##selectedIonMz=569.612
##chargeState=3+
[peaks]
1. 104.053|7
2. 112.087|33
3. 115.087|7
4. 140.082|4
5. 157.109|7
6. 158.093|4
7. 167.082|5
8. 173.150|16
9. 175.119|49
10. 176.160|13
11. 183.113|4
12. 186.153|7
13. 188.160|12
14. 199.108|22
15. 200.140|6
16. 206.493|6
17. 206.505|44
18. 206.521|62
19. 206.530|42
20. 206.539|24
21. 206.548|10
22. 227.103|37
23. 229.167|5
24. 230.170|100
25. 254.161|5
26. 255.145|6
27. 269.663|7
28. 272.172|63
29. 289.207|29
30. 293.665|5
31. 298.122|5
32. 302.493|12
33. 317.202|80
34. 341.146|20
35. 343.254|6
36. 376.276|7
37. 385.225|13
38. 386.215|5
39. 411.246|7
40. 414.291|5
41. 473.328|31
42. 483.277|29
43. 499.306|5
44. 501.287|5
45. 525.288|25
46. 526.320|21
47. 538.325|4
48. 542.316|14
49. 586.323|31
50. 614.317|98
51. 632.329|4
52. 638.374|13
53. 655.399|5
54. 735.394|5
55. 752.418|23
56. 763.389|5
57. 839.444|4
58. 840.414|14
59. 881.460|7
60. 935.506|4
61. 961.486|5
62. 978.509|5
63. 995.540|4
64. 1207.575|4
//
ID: [TMT6plex]-SPS[Phospho]MPENLNRPR
Conf.: high, 95%
Other contenders: [TMT6plex]-S[Phospho]PSMPENLNRPR (very low, 5%)
Localization is not certain.
Molecular formula: C65[13C]4H117N21[15N]O24PS
Intensity explained: 62%
Backbone bonds with an ion: 7 of 11
Source protein: M-phase inducer phosphatase 3 (CDC25C, P30307)
Protein positions: 214-225
Taxon: Homo sapiens
Neutral mass: 1705.814 Da
Order not fixed by the main ion series: P2-M4, P5-E6, N9-R10
Labelled peaks for the leading candidate:
- immonium M, 104.053
- immonium R-NH3, 112.087
- y1-H2O, 157.109
- y1-NH3, 158.093
- y1, 175.119
- int. PE-CO, 199.108
- int. PE, 227.103
- tag ion, 230.170
- y2-H2O, 254.161
- y2-NH3, 255.145
- y2, 272.172
- a1, 289.207
- b1, 317.202
- int. PEN, 341.146
- y6++, 385.225
- y3-NH3, 411.246
- b3-H3PO4, 483.277
- y4-NH3, 525.288
- y4, 542.316
- b4-H3PO4, 614.317
- y5-NH3, 638.374
- y5, 655.399
- y6-NH3, 752.418
- b6-H3PO4, 840.414
- y7-NH3, 881.460
- y8-NH3, 978.509
- y8, 995.540

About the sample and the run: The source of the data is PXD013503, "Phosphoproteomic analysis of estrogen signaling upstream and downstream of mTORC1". The origin of the sample is Homo sapiens. Sample conditions: strain: MCF-7; material: cells; mixed conditions: estrogen; estrogen plus rapamycin. The peptides were measured on Q Exactive.